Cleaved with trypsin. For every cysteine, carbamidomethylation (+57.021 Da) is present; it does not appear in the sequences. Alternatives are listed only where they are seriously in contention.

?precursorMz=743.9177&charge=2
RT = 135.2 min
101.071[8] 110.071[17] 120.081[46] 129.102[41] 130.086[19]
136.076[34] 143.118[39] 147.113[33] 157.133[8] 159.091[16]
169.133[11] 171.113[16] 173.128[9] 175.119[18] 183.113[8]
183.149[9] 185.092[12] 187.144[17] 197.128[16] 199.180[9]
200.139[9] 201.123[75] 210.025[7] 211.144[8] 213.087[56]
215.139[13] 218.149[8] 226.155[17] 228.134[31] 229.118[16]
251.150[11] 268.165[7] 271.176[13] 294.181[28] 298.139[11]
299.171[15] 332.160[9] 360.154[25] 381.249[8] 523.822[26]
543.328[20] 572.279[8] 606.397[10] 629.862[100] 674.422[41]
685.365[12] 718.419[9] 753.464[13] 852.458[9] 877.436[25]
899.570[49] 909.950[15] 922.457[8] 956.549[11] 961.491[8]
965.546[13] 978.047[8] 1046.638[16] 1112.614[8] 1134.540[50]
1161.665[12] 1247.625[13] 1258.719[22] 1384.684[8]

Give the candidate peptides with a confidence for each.
DIPDFPKPGIIFK (confidence 99%)

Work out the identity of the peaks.
629.862  y11++
201.123  a2
899.570  y8
120.081  imm F
674.422  y6
129.102  y1-H2O
147.113  y1
294.181  y2
523.822  y9++
360.154  int(PDF)
1258.719  y11
130.086  y1-NH3
1046.638  y9
229.118  b2
1161.665  y10
606.397  int(PKPGII)
381.249  int(PGII)
268.165  int(PGI)

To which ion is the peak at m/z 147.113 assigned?
For m/z 147.113, the assignment is y1: the last residue (K), charge 1+.

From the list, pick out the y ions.
y1, y2, y6, y8, y9, y10 and y11.